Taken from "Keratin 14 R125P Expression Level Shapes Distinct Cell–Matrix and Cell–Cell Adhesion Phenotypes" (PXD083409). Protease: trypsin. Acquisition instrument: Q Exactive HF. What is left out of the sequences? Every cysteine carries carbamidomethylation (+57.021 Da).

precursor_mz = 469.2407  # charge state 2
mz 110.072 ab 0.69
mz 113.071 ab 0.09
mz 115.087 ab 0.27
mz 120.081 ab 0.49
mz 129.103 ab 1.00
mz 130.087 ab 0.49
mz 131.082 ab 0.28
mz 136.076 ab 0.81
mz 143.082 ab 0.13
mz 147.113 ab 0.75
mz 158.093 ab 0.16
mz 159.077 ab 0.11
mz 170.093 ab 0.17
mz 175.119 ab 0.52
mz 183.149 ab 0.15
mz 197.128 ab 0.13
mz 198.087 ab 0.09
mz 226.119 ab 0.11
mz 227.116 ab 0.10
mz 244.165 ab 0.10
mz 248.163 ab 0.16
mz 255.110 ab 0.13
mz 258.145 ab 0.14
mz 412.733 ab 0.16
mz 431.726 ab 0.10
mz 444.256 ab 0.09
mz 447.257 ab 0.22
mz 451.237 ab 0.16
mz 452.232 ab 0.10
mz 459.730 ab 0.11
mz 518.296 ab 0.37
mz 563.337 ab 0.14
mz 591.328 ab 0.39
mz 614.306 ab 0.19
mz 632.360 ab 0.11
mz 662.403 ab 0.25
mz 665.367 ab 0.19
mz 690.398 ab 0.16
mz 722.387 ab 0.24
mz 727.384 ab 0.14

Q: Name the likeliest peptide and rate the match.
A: GGTGFAGSGVK - 99%

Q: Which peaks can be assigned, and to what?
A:
- 120.08: immonium F
- 129.10: y1-H2O
- 130.09: y1-NH3
- 147.11: y1
- 198.09: b3-H2O
- 255.11: b4-H2O
- 431.73: y10-H2O++
- 447.26: y5
- 518.30: y6
- 665.37: y7
- 722.39: y8

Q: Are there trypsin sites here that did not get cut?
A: Zero.